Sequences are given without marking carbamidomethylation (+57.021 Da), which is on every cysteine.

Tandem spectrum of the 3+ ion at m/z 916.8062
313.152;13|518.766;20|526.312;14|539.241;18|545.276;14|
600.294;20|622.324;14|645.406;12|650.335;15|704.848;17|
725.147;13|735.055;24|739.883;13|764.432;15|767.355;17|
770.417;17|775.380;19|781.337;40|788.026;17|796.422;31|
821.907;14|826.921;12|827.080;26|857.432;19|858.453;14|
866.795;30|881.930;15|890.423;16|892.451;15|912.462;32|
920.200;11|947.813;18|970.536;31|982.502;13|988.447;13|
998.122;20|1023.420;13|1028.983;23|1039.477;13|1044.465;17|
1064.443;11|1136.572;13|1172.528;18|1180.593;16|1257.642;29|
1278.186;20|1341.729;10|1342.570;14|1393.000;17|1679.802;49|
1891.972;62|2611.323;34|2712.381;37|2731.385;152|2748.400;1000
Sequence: HPGAHQGNLASSLHSNAVISPGSPSLGR
How sure: probable, 90%
Alternative assignments: -
Modified residues: none; Formula: C116H186N40O38; Precursor mass error: +4.2 ppm; Backbone bonds with an ion: 9 of 27; Protein match: Tensin-1 (Tns1, E9Q0S6); Position in protein: 1429-1456; Measured neutral mass: 2747.397 Da; Order not shown by the fragments: G3-S12, S15-A17, P21-R28
Marked peaks:
313.152;13 [none]|518.766;20 [none]|526.312;14 [none]|539.241;18 [none]|545.276;14 [none]|
600.294;20 [none]|622.324;14 [none]|645.406;12 [none]|650.335;15 [none]|704.848;17 [none]|
725.147;13 [none]|735.055;24 [none]|739.883;13 [y(15)²⁺]|764.432;15 [none]|767.355;17 [none]|
770.417;17 [y(8)]|775.380;19 [none]|781.337;40 [b(8)-H2O]|788.026;17 [none]|796.422;31 [y(16)²⁺]|
821.907;14 [none]|826.921;12 [none]|827.080;26 [none]|857.432;19 [y(9)]|858.453;14 [none]|
866.795;30 [none]|881.930;15 [none]|890.423;16 [none]|892.451;15 [none]|912.462;32 [none]|
920.200;11 [none]|947.813;18 [none]|970.536;31 [y(10)]|982.502;13 [none]|988.447;13 [none]|
998.122;20 [none]|1023.420;13 [none]|1028.983;23 [none]|1039.477;13 [none]|1044.465;17 [none]|
1064.443;11 [none]|1136.572;13 [none]|1172.528;18 [none]|1180.593;16 [none]|1257.642;29 [y(26)²⁺]|
1278.186;20 [none]|1341.729;10 [y(14)]|1342.570;14 [none]|1393.000;17 [none]|1679.802;49 [b(17)]|
1891.972;62 [b(19)]|2611.323;34 [y(27)]|2712.381;37 [none]|2731.385;152 [none]|2748.400;1000 [prec]

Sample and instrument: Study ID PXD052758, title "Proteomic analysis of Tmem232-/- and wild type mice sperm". The sample is from Mus musculus. The sample: material: sperm from caudal epididymis; time: 8 weeks old; multiplexed genotypes: Tmem232 knockout and wild type. Peptides were generated by digestion with trypsin. The spectra were recorded on timsTOF Pro. Multiply charged fragments may be listed at their singly charged m/z, since the data were charge-deconvoluted.